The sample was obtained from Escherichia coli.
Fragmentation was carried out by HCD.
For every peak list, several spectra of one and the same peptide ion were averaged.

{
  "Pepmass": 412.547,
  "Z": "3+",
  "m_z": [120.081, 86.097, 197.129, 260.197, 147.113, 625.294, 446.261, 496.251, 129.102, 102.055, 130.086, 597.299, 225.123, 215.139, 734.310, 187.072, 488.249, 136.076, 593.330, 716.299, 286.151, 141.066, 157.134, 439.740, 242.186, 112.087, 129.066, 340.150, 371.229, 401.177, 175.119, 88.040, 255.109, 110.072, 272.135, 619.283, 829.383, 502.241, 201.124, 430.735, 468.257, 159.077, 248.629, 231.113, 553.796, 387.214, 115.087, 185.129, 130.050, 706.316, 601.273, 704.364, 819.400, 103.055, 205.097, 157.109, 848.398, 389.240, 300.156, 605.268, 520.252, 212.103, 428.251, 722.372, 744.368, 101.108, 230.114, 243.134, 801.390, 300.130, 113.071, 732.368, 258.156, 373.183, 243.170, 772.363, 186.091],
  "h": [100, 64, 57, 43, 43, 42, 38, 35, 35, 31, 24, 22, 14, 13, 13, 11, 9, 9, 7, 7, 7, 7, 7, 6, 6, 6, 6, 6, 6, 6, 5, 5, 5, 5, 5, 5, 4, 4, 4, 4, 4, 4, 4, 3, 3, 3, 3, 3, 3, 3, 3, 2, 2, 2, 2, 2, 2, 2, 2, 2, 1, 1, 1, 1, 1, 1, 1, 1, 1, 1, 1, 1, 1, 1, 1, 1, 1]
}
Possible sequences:
1) ELDREFGELK | almost certain, 99%
Modifications: none
Molecular formula: C54H86N14O19
Calculated monoisotopic mass: 1234.6194 Da
Bond coverage: 9 of 9
Taxon: Escherichia coli
Order taken from the database: none
Peak assignments: 147.113: y1+ | 260.197: y2+ | 389.240: y3+ | 446.261: y4+ | 593.330: y5+ | 722.372: y6+ | 439.740: y7++ | 553.796: y9++ | 243.134: b2+ | 129.102: y1-H2O+ | 130.086: y1-NH3+ | 242.186: y2-H2O+ | 243.170: y2-NH3+ | 371.229: y3-H2O+ | 428.251: y4-H2O+ | 704.364: y6-H2O+ | 430.735: y7-H2O++ | 488.249: y8-H2O++ | 225.123: b2-H2O+ | 340.150: b3-H2O+ | 496.251: b4-H2O+ | 248.629: b4-H2O++ | 625.294: b5-H2O+ | 772.363: b6-H2O+ | 829.383: b7-H2O+ | 102.055: a1+ | 215.139: a2+ | 159.077: internal GE-CO | 187.072: internal GE | 205.097: internal FG | 258.156: internal RE-CO | 272.135: internal DR | 286.151: internal RE | 300.156: internal GEL | 401.177: internal DRE | 86.097: imm(L/I) | 88.040: imm(D) | 101.108: imm(K) | 112.087: imm(R-NH3) | 120.081: imm(F)